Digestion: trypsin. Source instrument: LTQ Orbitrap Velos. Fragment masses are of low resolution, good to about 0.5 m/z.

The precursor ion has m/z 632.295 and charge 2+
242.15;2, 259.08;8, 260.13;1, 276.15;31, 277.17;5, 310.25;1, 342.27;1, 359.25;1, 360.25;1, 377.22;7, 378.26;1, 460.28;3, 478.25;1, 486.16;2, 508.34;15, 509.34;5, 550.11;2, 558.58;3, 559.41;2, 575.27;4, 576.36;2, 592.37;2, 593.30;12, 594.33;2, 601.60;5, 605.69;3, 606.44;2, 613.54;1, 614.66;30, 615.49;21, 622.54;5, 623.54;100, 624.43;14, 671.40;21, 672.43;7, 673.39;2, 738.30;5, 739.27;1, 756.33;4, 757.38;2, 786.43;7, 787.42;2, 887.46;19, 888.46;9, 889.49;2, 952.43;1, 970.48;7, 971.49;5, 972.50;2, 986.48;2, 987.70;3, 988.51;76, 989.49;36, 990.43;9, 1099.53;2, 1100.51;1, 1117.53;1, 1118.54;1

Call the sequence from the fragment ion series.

The uncharged mass of the precursor at m/z 632.295 (2+) is 1262.575 Da.

From a start of water plus a proton (19.018), the y ions read from the C-terminal end:
y2 310.25: +291.23 = a gap (could be C(+57.02) + M, or K/Q + Y, in either order)
y4 508.34: +198.09 = a gap (could be P + T, or V + V, in either order)
y5 671.40: +163.06 = Y
y6 786.43: +115.03 = D
y7 887.46: +101.03 = T
y8 988.51: +101.05 = T
Between the last y ion and the whole peptide (MH+): 275.07 = a gap (could be C(+57.02) + D, or F + K/Q, or K/Q + M(+15.99), in either order)

From the N-terminus, the b series, with one proton (1.007) as its origin:
b2 276.15: +275.14 = a gap (could be C(+57.02) + D, or F + K/Q, or K/Q + M(+15.99), in either order)
b3 377.22: +101.07 = T
b5 593.30: +216.08 = a gap (could be D + T, or E + S, in either order)
b6 756.33: +163.03 = Y
b(n) 1117.53: +361.20 = residues not identified by this step
Gap between the last b ion and the whole peptide (MH+, less water): 128.04 = K/Q

b 1117.53 plus y 310.25 differs from the neutral mass plus two protons by 163.19 = Y

Result: [gap 275.14]TTDY[gap 198.09]Y(K/Q), incomplete where a mass is shown.

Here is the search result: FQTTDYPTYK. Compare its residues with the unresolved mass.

FQ accounts for the 275.14 gap (calc. 275.127).
PT accounts for the 198.09 gap (calc. 198.100).
The whole peptide comes to 1262.582 Da, against 1262.575 measured.

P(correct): 99%
Fragment matches: 310.25 [y2], 508.34 [y4], 671.40 [y5], 786.43 [y6], 887.46 [y7], 988.51 [y8], 276.15 [b2], 377.22 [b3], 593.30 [b5], 756.33 [b6], 1117.53 [b9], 970.48 [y8-H2O], 259.08 [b2-NH3], 460.28 [b4-H2O], 575.27 [b5-H2O], 738.30 [b6-H2O], 623.54 [precursor-H2O²⁺], 378.26 [b3 isotope], 509.34 [y4 isotope], 594.33 [b5 isotope], 672.43 [y5 isotope], 757.38 [b6 isotope], 787.42 [y6 isotope], 888.46 [y7 isotope], 989.49 [y8 isotope], 1118.54 [b9 isotope]